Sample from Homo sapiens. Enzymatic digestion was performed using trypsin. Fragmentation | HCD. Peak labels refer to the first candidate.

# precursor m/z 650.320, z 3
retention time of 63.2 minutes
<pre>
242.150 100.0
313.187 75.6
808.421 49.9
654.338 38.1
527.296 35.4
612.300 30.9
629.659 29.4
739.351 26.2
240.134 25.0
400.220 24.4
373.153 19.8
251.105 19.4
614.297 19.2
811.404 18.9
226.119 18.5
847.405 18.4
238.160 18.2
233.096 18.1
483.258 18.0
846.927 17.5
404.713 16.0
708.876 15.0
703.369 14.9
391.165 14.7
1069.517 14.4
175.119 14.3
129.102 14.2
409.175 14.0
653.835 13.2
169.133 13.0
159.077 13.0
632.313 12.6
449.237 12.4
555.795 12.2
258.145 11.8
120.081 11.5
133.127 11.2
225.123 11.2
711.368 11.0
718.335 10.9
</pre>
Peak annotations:
449.24: y5
225.12: y5++
612.30: y6 +Y
711.37: y7 +V
808.42: y8 +P
404.71: y8++
1069.52: y11 +SSS
654.34: b5
129.10: y1-H2O
120.08: imm F
Leading candidate: FIHQQPQ(+0.98)SSSPVYGSSAK
Estimated probability: 0.75
Other possibilities: FIHQQPQSSSPVYGSSAK picked at isotope +1 - 0.10
Source protein: Paxillin (PXN, P49023)
Organism: Homo sapiens
Observed mass: 1947.938 Da